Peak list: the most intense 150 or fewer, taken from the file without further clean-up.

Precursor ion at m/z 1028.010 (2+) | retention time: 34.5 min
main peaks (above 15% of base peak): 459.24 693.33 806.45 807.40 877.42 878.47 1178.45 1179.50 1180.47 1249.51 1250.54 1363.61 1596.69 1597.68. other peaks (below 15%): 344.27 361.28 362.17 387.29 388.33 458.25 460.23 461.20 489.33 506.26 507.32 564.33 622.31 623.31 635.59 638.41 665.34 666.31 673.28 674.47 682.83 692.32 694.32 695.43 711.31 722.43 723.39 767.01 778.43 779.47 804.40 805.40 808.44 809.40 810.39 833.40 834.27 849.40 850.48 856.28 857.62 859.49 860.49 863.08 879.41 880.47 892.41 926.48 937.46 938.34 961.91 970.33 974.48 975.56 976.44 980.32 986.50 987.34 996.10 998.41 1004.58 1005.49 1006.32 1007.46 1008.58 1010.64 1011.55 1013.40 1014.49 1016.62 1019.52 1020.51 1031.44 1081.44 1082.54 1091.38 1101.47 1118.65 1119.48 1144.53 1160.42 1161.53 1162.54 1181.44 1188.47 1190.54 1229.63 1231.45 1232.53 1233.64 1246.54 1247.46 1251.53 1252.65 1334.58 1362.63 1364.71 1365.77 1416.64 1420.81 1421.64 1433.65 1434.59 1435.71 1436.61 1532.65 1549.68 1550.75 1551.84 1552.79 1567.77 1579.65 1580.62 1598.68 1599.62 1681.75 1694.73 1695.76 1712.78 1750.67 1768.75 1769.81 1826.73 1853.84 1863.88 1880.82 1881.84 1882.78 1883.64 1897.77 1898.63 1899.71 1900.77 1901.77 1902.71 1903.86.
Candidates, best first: {"(tmt)-GGDYALAPGSQSSEMSLR": 0.99}
Modified residues: a TMT 6/10/11-plex tag on the N-terminus | Chemical formula: C83[13C]4H140N23[15N]O31S | Explained intensity: 48% | Cleavages seen: 9 of 17 | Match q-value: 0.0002 | Neutral mass: 2054.005 Da | Stretches of unproven order: G1-D3, G9-S10, S12-E14, M15-R18
Fragment assignments: 1178.45 y11 | 877.42 b7 | 878.47 b7 iso1 | 806.45 b6 | 459.24 b3 | 693.33 b5 | 1249.51 y12 | 1596.69 y15 | 460.23 b3 iso1 | 694.32 b5 iso1 | 622.31 b4 | 1362.63 y13 | 778.43 a6 | 506.26 y4 | 665.34 a5 | 849.40 a7 | 1161.53 y11-NH3 | 1433.65 y14 | 623.31 b4 iso1 | 1081.44 y10 | 1007.46 y9-NH3 | 1160.42 y11-H2O | 809.40 y7 | 1549.68 b14 | 507.32 y4 iso1 | 1232.53 y12-NH3 | 1118.65 b10 | 1233.64 y12-NH3 iso1 | 1231.45 y12-H2O | 1579.65 y15-NH3 | 1580.62 y15-NH3 iso1 | 1119.48 b10 iso1 | 810.39 y7 iso1 | 1008.58 y9-NH3 iso1

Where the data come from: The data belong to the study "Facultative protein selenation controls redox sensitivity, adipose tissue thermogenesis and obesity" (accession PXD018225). The sample under study is from Mus musculus. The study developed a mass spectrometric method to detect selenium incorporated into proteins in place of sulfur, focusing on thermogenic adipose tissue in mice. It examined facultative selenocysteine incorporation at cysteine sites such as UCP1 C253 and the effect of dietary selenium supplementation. Enzyme used for proteolysis: trypsin. Instrument: LTQ Orbitrap Velos; fragmentation: CID. Fragment tolerance: 0.5 m/z.